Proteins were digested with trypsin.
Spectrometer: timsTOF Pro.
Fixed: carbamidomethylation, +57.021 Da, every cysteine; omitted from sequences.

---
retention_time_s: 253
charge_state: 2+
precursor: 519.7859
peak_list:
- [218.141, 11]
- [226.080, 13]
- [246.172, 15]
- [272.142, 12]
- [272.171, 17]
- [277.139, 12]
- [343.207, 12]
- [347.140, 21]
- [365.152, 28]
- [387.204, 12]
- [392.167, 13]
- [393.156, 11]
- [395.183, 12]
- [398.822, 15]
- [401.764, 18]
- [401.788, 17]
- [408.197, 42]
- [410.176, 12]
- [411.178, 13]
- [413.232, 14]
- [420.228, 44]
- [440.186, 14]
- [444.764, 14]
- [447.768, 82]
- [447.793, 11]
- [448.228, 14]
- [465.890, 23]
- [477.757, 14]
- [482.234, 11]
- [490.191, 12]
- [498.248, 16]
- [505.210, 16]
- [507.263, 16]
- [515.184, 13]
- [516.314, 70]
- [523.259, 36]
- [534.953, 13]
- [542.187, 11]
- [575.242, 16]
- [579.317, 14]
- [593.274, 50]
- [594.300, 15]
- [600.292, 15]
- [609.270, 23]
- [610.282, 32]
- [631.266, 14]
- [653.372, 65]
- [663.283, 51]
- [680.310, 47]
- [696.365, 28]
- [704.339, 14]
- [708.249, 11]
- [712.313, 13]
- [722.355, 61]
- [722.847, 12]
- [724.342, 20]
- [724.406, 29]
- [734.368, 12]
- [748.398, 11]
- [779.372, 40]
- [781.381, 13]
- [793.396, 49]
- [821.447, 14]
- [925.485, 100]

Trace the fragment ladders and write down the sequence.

In neutral form, the 2+ precursor at m/z 519.7859 has a mass of 1037.557 Da.

y-ion series, C-terminus onward, starting at 19.018 (water plus a proton):
y 516.314: +497.296 = an unread stretch
y 653.372: +137.058 = H
y 724.406: +71.034 = A
y 925.485: +201.079 = maybe N + S; order not shown
From the final y ion to the whole peptide (MH+): 113.08 = L/I

b ladder as read from the N-terminus, with a proton (1.007) as the base:
b 523.259: +522.252 = an unread stretch
b 594.300: +71.041 = A
b 722.355: +128.055 = Q
b 793.396: +71.041 = A
From the last b ion to the whole peptide (MH+ - H2O): 227.16 = maybe A + R, or K + V; order not shown

Combined: L<201.079>AHAQA<227.16>. These steps give only the mass of each gap. L is written for L/I.

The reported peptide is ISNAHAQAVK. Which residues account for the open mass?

Gap 201.079 -> SN (201.075)
Gap 227.16 -> VK (227.163)
The whole peptide comes to 1037.562 Da, against 1037.557 measured.

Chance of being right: 99%
Assignments: 408.197 AHAQ internal, 410.176 SNAH internal, 516.314 y5+, 523.259 b5+, 594.300 b6+, 653.372 y6+, 704.339 b7-H2O+, 722.355 b7+, 724.406 y7+, 793.396 b8+, 925.485 y9+